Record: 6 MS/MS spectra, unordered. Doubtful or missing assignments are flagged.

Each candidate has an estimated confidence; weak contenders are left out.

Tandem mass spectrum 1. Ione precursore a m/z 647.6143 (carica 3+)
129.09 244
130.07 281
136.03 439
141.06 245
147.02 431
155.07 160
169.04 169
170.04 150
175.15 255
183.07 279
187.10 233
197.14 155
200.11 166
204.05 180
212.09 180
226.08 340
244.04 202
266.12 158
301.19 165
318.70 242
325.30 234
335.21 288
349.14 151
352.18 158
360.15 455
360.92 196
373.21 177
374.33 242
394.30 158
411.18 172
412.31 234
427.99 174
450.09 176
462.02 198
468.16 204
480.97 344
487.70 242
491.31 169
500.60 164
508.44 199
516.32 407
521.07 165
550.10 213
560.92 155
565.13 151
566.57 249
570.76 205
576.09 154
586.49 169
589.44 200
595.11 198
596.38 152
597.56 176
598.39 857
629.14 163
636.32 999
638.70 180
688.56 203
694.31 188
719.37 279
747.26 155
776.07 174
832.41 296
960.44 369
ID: QAS[Phospho]TDAGTAGALT[Phospho]PQHVR (confidence 75%); QAST[Phospho]DAGTAGALT[Phospho]PQHVR (confidence 25%)
Source protein: Transcriptional coactivator YAP1 (Yap1, P46938)
Peak labels for the first candidate:
129.09 244 unknown
130.07 281 unknown
136.03 439 unknown
141.06 245 unknown
147.02 431 unknown
155.07 160 unknown
169.04 169 unknown
170.04 150 unknown
175.15 255 y1
183.07 279 b2-NH3
187.10 233 unknown
197.14 155 unknown
200.11 166 b2
204.05 180 unknown
212.09 180 unknown
226.08 340 unknown
244.04 202 unknown
266.12 158 unknown
301.19 165 unknown
318.70 242 unknown
325.30 234 unknown
335.21 288 unknown
349.14 151 b3-H2O
352.18 158 unknown
360.15 455 y6-H3PO4²⁺
360.92 196 unknown
373.21 177 unknown
374.33 242 unknown
394.30 158 unknown
411.18 172 y3
412.31 234 unknown
427.99 174 unknown
450.09 176 b4-H2O
462.02 198 unknown
468.16 204 b4
480.97 344 y9-H3PO4²⁺
487.70 242 unknown
491.31 169 unknown
500.60 164 unknown
508.44 199 unknown
516.32 407 y10-H3PO4²⁺
521.07 165 unknown
550.10 213 unknown
560.92 155 unknown
565.13 151 b5-H2O or y10²⁺
566.57 249 unknown
570.76 205 unknown
576.09 154 unknown
586.49 169 unknown
589.44 200 unknown
595.11 198 unknown
596.38 152 unknown
597.56 176 unknown
598.39 857 unknown
629.14 163 unknown
636.32 999 y5
638.70 180 unknown
688.56 203 y14-H3PO4²⁺
694.31 188 unknown
719.37 279 y6-H3PO4
747.26 155 unknown
776.07 174 unknown
832.41 296 y7-H3PO4
960.44 369 unknown

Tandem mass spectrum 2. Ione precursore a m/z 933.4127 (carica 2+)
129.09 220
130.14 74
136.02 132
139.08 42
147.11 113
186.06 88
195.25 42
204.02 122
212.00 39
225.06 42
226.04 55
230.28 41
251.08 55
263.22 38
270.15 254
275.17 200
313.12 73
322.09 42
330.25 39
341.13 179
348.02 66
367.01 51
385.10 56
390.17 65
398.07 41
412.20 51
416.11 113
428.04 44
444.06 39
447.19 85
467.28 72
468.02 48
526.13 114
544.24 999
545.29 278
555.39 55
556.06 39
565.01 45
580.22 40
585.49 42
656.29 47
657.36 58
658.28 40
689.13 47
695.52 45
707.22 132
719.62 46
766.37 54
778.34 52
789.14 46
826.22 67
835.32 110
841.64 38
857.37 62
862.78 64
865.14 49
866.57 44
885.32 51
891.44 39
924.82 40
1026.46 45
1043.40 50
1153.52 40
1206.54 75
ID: KTSLSDSTT[Phospho]SAYPGDAGK (confidence 20%); KTS[Phospho]LSDSTTSAYPGDAGK (confidence 15%); KTSLS[Phospho]DSTTSAYPGDAGK (confidence 15%); KTSLSDSTTS[Phospho]AYPGDAGK (confidence 15%)
Peak labels for the first candidate:
129.09 220 y1-H2O
130.14 74 unknown
136.02 132 imm(Y)
139.08 42 unknown
147.11 113 y1
186.06 88 y2-H2O
195.25 42 unknown
204.02 122 y2
212.00 39 unknown
225.06 42 unknown
226.04 55 unknown
230.28 41 unknown
251.08 55 unknown
263.22 38 unknown
270.15 254 unknown
275.17 200 y3
313.12 73 unknown
322.09 42 unknown
330.25 39 unknown
341.13 179 unknown
348.02 66 unknown
367.01 51 unknown
385.10 56 unknown
390.17 65 y4
398.07 41 unknown
412.20 51 b4-H2O
416.11 113 unknown
428.04 44 unknown
444.06 39 unknown
447.19 85 y5
467.28 72 unknown
468.02 48 unknown
526.13 114 unknown
544.24 999 y6
545.29 278 y6+i
555.39 55 unknown
556.06 39 unknown
565.01 45 unknown
580.22 40 unknown
585.49 42 unknown
656.29 47 unknown
657.36 58 unknown
658.28 40 unknown
689.13 47 unknown
695.52 45 unknown
707.22 132 y7
719.62 46 unknown
766.37 54 unknown
778.34 52 y8
789.14 46 unknown
826.22 67 unknown
835.32 110 unknown
841.64 38 unknown
857.37 62 unknown
862.78 64 unknown
865.14 49 unknown
866.57 44 unknown
885.32 51 unknown
891.44 39 unknown
924.82 40 unknown
1026.46 45 unknown
1043.40 50 unknown
1153.52 40 unknown
1206.54 75 unknown

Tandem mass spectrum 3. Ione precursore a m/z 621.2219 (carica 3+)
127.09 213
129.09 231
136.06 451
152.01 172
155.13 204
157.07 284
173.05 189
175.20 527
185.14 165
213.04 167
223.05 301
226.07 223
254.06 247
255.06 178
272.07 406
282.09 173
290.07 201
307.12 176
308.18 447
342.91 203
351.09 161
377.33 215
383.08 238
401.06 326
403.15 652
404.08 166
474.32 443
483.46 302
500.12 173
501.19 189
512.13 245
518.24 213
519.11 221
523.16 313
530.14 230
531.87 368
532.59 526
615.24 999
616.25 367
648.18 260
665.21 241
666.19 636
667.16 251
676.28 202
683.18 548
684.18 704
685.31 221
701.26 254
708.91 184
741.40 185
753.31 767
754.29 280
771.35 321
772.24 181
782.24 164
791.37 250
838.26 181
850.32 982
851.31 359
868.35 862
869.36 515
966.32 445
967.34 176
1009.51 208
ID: SS[Phospho]DEENGPPSS[Phospho]PDLDR (confidence 55%); S[Phospho]SDEENGPPSS[Phospho]PDLDR (confidence 40%)
Source protein: Proline-rich AKT1 substrate 1 (Akt1s1, Q9D1F4)
Peak labels for the first candidate:
127.09 213 unknown
129.09 231 unknown
136.06 451 unknown
152.01 172 unknown
155.13 204 unknown
157.07 284 y1-H2O or b2-H3PO4
173.05 189 unknown
175.20 527 y1
185.14 165 unknown
213.04 167 unknown
223.05 301 unknown
226.07 223 unknown
254.06 247 unknown
255.06 178 unknown
272.07 406 b3-H3PO4
282.09 173 unknown
290.07 201 y2
307.12 176 unknown
308.18 447 y5²⁺
342.91 203 unknown
351.09 161 unknown
377.33 215 unknown
383.08 238 unknown
401.06 326 b4-H3PO4
403.15 652 y3
404.08 166 y3+i
474.32 443 unknown
483.46 302 y8²⁺ or y9-H3PO4²⁺
500.12 173 unknown
501.19 189 y4-NH3
512.13 245 unknown
518.24 213 y4
519.11 221 unknown
523.16 313 unknown
530.14 230 b5-H3PO4
531.87 368 unknown
532.59 526 y9²⁺
615.24 999 y5
616.25 367 y5+i
648.18 260 unknown
665.21 241 unknown
666.19 636 unknown
667.16 251 unknown
676.28 202 unknown
683.18 548 unknown
684.18 704 y6-H3PO4
685.31 221 y6-H3PO4+i
701.26 254 b7-H3PO4
708.91 184 unknown
741.40 185 unknown
753.31 767 unknown
754.29 280 unknown
771.35 321 y7-H3PO4
772.24 181 y7-H3PO4+i
782.24 164 y6
791.37 250 unknown
838.26 181 unknown
850.32 982 unknown
851.31 359 unknown
868.35 862 unknown
869.36 515 unknown
966.32 445 y8
967.34 176 y8+i
1009.51 208 unknown

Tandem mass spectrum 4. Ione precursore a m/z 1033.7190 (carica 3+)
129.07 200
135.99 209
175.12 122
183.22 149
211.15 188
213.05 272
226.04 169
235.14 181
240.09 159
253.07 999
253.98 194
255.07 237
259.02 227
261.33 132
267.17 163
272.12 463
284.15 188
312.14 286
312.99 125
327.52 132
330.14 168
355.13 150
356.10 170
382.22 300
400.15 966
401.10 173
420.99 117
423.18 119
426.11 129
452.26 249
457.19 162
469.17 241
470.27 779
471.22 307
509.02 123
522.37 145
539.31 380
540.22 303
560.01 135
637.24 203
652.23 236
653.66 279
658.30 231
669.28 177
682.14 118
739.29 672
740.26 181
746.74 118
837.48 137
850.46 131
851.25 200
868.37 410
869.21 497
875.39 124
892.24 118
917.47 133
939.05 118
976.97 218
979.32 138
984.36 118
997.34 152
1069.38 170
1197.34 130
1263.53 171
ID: DHFPIEEAEEEDTS[Phospho]S[Phospho]QEESIS[Phospho]PTPR (confidence 20%); DHFPIEEAEEEDTS[Phospho]S[Phospho]QEESISPT[Phospho]PR (confidence 15%); DHFPIEEAEEEDT[Phospho]SS[Phospho]QEESIS[Phospho]PTPR (confidence 15%); DHFPIEEAEEEDT[Phospho]S[Phospho]SQEESIS[Phospho]PTPR (confidence 10%)
Peak labels for the first candidate:
129.07 200 unknown
135.99 209 unknown
175.12 122 y1
183.22 149 unknown
211.15 188 unknown
213.05 272 unknown
226.04 169 unknown
235.14 181 unknown
240.09 159 unknown
253.07 999 b2
253.98 194 unknown
255.07 237 unknown
259.02 227 unknown
261.33 132 unknown
267.17 163 unknown
272.12 463 y2
284.15 188 unknown
312.14 286 unknown
312.99 125 unknown
327.52 132 unknown
330.14 168 unknown
355.13 150 unknown
356.10 170 unknown
382.22 300 b3-H2O
400.15 966 b3
401.10 173 b3+i
420.99 117 unknown
423.18 119 unknown
426.11 129 unknown
452.26 249 y4-H2O
457.19 162 unknown
469.17 241 a4
470.27 779 y4
471.22 307 y4+i
509.02 123 unknown
522.37 145 unknown
539.31 380 y5-H3PO4
540.22 303 unknown
560.01 135 unknown
637.24 203 y5
652.23 236 unknown
653.66 279 unknown
658.30 231 unknown
669.28 177 unknown
682.14 118 unknown
739.29 672 b6
740.26 181 b6+i
746.74 118 unknown
837.48 137 y7
850.46 131 unknown
851.25 200 unknown
868.37 410 b7
869.21 497 unknown
875.39 124 unknown
892.24 118 unknown
917.47 133 unknown
939.05 118 b15²⁺
976.97 218 unknown
979.32 138 unknown
984.36 118 unknown
997.34 152 unknown
1069.38 170 unknown
1197.34 130 b10
1263.53 171 unknown

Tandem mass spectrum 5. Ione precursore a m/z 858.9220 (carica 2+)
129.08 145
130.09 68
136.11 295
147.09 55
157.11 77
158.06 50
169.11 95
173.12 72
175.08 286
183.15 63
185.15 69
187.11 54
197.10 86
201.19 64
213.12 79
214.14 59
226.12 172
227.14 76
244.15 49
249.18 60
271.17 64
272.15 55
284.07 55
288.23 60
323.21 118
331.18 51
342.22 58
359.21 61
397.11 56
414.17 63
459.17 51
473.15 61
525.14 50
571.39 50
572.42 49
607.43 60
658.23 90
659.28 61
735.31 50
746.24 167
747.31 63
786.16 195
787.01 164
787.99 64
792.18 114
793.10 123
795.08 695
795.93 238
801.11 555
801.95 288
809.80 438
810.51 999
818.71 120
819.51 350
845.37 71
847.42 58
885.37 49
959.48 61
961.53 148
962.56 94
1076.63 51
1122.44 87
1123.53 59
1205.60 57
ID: RTSS[Phospho]EDNLYLAVLR (confidence 65%); RTS[Phospho]SEDNLYLAVLR (confidence 15%); RT[Phospho]SSEDNLYLAVLR (confidence 15%)
Peak labels for the first candidate:
129.08 145 a1
130.09 68 unknown
136.11 295 imm(Y)
147.09 55 unknown
157.11 77 y1-H2O
158.06 50 unknown
169.11 95 unknown
173.12 72 unknown
175.08 286 y1
183.15 63 unknown
185.15 69 unknown
187.11 54 unknown
197.10 86 unknown
201.19 64 unknown
213.12 79 unknown
214.14 59 unknown
226.12 172 unknown
227.14 76 unknown
244.15 49 unknown
249.18 60 unknown
271.17 64 y2-NH3
272.15 55 unknown
284.07 55 unknown
288.23 60 y2
323.21 118 unknown
331.18 51 unknown
342.22 58 unknown
359.21 61 unknown
397.11 56 unknown
414.17 63 b4-H3PO4
459.17 51 unknown
473.15 61 unknown
525.14 50 unknown
571.39 50 y5
572.42 49 unknown
607.43 60 unknown
658.23 90 b6-H3PO4
659.28 61 unknown
735.31 50 unknown
746.24 167 unknown
747.31 63 unknown
786.16 195 unknown
787.01 164 unknown
787.99 64 unknown
792.18 114 unknown
793.10 123 unknown
795.08 695 unknown
795.93 238 unknown
801.11 555 unknown
801.95 288 unknown
809.80 438 p-H3PO4²⁺
810.51 999 unknown
818.71 120 unknown
819.51 350 unknown
845.37 71 unknown
847.42 58 y7
885.37 49 b8-H3PO4
959.48 61 unknown
961.53 148 y8
962.56 94 y8+i
1076.63 51 y9
1122.44 87 unknown
1123.53 59 unknown
1205.60 57 y10

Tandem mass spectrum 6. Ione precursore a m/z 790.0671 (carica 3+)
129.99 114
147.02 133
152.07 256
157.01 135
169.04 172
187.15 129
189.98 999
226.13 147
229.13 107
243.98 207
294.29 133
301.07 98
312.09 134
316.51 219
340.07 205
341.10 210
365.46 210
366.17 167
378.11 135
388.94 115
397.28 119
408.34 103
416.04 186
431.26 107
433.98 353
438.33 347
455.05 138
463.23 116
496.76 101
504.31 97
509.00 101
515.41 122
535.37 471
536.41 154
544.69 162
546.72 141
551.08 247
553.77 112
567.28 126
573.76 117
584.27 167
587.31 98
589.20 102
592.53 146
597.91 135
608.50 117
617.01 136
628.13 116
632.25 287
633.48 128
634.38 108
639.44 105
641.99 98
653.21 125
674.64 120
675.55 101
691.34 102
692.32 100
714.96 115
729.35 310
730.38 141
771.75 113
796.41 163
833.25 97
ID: unidentified

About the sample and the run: Species: Mus musculus. These spectra were measured on Orbitrap Fusion Lumos. Fragments were measured at unit resolution, so match them within 0.5 m/z.